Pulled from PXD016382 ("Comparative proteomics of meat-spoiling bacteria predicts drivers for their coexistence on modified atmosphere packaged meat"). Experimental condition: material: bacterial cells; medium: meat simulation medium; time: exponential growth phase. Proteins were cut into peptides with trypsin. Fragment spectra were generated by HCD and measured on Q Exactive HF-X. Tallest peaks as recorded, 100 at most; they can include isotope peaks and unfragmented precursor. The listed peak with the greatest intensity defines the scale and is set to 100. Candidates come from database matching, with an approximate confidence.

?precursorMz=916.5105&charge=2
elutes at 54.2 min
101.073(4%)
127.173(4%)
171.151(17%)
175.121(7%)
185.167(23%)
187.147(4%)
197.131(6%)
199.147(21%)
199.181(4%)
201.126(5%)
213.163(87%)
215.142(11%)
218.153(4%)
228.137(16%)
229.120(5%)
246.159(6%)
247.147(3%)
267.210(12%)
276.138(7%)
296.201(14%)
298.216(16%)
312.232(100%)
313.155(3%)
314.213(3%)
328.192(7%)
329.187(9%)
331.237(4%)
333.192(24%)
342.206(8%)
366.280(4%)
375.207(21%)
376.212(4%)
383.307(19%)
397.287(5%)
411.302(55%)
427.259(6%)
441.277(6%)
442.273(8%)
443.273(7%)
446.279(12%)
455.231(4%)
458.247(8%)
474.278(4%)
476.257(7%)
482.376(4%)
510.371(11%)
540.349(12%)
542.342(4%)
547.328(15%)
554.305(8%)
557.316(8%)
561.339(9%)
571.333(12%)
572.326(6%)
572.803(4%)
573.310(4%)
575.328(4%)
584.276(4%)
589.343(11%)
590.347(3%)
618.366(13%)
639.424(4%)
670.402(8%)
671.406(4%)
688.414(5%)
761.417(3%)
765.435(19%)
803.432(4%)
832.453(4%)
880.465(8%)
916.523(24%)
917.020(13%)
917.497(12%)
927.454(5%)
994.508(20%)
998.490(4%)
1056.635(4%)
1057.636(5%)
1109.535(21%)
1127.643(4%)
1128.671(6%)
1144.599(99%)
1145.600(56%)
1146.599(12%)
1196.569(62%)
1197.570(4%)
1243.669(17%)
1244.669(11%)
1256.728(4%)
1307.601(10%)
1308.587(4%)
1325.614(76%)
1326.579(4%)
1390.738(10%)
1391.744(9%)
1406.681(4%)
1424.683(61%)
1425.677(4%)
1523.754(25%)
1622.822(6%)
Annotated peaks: y2 at 218.153 | y5 at 561.339 | y7 at 761.417 | y8 at 832.453 | y11 at 1144.599 | y11 2+ at 572.803 | y12 at 1243.669 | y13 at 1390.738 | b2 at 215.142 | b3 at 314.213 | b4 at 442.273 | b5 at 589.343 | b6 at 688.414 | y2-NH3 at 201.126 | y3-H2O at 329.187 | b2-H2O at 197.131 | b3-H2O at 296.201 | b5-H2O at 571.333 | b6-H2O at 670.402 | a2 at 187.147 | imm. Q at 101.073 | y11 2+ isotope at 573.310 | b5 isotope at 590.347 | b6-H2O isotope at 671.406 | y11 isotope at 1145.600 | y11 2nd isotope at 1146.599 | y12 isotope at 1244.669 | y13 isotope at 1391.744
Rank 1: LTVQFVPSQAAETLEAK
Posterior probability: 0.99
Modifications: none
Elemental formula: C82H134N20O27
Calculated monoisotopic mass: 1830.9727 Da
Error: +18.4 ppm
Bonds covered: 9 of 16
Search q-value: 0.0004
From protein: Phosphate/phosphite/phosphonate ABC transporter substrate-binding protein (RAK27_07230, A0AAW9JT57)